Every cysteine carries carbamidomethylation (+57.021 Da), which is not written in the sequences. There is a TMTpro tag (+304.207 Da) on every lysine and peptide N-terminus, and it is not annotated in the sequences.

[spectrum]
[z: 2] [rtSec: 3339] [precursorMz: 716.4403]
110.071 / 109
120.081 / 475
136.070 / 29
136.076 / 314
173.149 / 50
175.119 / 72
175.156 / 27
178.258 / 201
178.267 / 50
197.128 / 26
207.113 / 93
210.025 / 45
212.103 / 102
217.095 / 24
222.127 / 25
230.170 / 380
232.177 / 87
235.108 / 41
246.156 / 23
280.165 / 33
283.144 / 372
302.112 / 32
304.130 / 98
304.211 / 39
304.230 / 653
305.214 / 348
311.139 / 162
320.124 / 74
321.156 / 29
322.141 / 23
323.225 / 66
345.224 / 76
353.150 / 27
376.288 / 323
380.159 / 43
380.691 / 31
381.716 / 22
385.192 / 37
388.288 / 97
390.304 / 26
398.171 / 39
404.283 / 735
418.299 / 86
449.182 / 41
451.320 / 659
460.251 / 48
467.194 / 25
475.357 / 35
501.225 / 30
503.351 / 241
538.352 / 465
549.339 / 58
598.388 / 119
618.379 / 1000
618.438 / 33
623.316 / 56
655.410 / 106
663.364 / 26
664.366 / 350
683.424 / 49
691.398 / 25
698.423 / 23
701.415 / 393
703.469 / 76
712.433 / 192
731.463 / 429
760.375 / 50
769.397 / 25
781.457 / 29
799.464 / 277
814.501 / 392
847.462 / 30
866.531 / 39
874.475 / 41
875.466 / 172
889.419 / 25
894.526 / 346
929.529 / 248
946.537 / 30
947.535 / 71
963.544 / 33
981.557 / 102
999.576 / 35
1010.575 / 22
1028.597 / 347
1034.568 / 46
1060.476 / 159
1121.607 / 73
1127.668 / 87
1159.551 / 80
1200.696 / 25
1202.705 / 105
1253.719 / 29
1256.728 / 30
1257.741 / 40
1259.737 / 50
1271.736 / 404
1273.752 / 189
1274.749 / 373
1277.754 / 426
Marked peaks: immonium Y 136.076, whole tag 305.214, a(1) 376.288, b(1) 404.283, y(1) 451.320, a(2) 475.357, b(2) 503.351, y(2) 538.352, b(3) 618.379, y(3) 701.415, a(4) 703.469, b(4) 731.463, y(4) 814.501, a(5) 866.531, b(5) 894.526, y(5) 929.529, b(6)-H2O 963.544, b(6) 981.557, y(6)-H2O 1010.575, y(6) 1028.597
Putative IDs:
1) VVDIYSK, confident, 99%
Mods: only the fixed ones | Molecular formula: C54[13C]14H112N10[15N]4O18 | Monoisotopic mass: 1430.8630 Da | Matched intensity: 45% | Cleavages seen: 6 of 6 | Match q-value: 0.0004 | Residues the ladder does not order: none

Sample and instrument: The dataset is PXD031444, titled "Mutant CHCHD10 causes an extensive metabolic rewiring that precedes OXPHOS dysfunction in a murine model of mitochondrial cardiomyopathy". Sample origin: Mus musculus. Experimental condition: material: heart. The digesting enzyme was trypsin. Tandem mass spectra were obtained on Orbitrap Fusion Lumos by means of HCD fragmentation.